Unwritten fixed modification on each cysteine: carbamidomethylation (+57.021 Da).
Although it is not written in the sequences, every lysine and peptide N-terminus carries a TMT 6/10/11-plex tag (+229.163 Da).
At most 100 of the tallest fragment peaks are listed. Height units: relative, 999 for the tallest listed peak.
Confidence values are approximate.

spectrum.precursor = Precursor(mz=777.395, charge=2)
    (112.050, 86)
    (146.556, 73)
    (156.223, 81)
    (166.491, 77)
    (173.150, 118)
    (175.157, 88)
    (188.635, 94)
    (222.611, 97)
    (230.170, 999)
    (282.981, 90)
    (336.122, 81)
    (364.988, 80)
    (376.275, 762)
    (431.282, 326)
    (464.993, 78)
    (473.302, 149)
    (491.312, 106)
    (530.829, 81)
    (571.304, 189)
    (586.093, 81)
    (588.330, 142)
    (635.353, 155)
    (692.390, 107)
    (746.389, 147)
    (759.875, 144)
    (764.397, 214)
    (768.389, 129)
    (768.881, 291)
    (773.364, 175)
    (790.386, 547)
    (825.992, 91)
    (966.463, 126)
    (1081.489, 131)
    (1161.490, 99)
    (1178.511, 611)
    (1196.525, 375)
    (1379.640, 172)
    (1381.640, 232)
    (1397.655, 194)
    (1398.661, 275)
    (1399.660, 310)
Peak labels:
mz,ion
230.170,cleaved tag
376.275,y1
473.302,b2
571.304,b3-NH3
588.330,b3
635.353,y4
746.389,y5-H2O
764.397,y5
768.389,parent-H2O^2
768.881,parent-NH3^2
773.364,b5-NH3
790.386,b5
966.463,y7
1081.489,y8
1161.490,b9-NH3
1178.511,b9
Sequence: SRDSDESGDK
How sure: 0.99
Modified residues: only the fixed ones | Calculated mass: 1552.7735 Da | Bonds covered: 5 of 9 | Observed mass: 1552.775 Da

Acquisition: Origin (species): Homo sapiens. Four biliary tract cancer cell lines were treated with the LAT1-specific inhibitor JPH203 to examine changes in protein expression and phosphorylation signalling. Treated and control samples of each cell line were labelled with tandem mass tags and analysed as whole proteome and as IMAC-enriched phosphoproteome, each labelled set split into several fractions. Sample details: strain: HuCCT1; material: biliary tract cancer cells; extract: whole proteome. Enzyme: trypsin. Acquisition instrument: Q Exactive.